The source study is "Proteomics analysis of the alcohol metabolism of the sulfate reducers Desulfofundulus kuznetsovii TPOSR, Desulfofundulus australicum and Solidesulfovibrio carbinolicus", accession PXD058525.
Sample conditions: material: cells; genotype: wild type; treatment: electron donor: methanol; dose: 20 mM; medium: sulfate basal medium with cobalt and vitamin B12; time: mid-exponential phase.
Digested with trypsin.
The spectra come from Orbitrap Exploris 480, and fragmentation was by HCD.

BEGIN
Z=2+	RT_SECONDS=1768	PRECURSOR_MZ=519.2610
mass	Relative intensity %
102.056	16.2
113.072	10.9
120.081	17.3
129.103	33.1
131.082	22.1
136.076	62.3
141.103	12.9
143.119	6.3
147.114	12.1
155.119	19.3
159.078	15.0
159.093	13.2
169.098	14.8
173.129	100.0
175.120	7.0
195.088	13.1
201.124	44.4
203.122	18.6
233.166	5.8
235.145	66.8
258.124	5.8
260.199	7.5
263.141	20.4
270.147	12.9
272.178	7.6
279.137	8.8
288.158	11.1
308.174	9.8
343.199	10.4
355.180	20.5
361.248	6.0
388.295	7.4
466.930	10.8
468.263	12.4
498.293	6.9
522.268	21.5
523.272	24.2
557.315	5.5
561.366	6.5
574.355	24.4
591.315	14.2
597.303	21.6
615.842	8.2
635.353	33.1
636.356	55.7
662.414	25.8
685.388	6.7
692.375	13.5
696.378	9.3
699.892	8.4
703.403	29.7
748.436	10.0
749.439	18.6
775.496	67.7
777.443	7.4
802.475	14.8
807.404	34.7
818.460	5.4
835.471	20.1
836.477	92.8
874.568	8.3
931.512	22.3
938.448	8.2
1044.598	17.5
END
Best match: VMDALEGFR
How sure: good, 90%
PTMs: none
Formula: C45H72N12O14S
Calculated monoisotopic mass: 1036.5012 Da
Precursor mass error: +6.0 ppm
Intensity explained: 9%
Bond coverage: 4 of 8
From protein: DUF2207 domain-containing protein (C3Y92_09780, A0A4P6HK43)
Position in protein: 542-550
Observed mass: 1036.507 Da
Residues whose order the peaks leave open: A4-F8
Fragment assignments: y7 = 807.404; a2 = 203.122; F immonium = 120.081; E immonium = 102.056; y6 = 692.375; y8 = 938.448; y1 = 175.120
Looks chimeric with: GTPAWLEVEGEKLK/3 at m/z 519.62, with y1 = 147.114; b2 = 159.078; y2 = 260.199; y3 = 388.295; y5 = 574.355; y6 = 703.403; y8 = 931.512; y9 = 1044.598